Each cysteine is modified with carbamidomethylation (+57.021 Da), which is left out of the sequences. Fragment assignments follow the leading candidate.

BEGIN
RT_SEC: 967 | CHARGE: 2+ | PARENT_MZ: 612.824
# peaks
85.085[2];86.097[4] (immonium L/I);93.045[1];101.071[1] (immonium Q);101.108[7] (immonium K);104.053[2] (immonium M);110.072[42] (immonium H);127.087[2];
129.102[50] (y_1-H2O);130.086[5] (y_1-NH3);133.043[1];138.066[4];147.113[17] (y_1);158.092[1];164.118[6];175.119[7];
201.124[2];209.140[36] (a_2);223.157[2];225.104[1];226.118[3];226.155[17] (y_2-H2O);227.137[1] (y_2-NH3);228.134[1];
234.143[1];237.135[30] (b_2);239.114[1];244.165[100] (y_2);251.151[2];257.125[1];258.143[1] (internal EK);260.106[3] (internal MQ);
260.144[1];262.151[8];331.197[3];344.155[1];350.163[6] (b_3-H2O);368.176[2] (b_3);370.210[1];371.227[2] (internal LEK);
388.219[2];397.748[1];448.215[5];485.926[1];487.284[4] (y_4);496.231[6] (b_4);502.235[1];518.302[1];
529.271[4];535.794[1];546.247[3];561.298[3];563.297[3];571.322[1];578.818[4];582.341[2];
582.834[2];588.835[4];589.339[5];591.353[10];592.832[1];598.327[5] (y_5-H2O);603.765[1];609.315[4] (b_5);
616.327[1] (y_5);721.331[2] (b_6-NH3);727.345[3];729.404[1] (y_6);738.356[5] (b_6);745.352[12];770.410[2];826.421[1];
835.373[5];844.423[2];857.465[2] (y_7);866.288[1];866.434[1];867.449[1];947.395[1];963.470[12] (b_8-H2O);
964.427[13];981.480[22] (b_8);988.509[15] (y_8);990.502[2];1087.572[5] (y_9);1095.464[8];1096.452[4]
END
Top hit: HVMQLEKDPK (99%)
Formula: C53H89N15O16S
Cleavages seen: 8 of 9
From protein: AT-rich interactive domain-containing protein 2 (ARID2, Q68CP9)
Taxon: Homo sapiens
Precursor neutral mass: 1223.633 Da

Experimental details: Organism: Homo sapiens. The sample: strain: LoVo. enzyme=trypsin. Fragmentation used: HCD.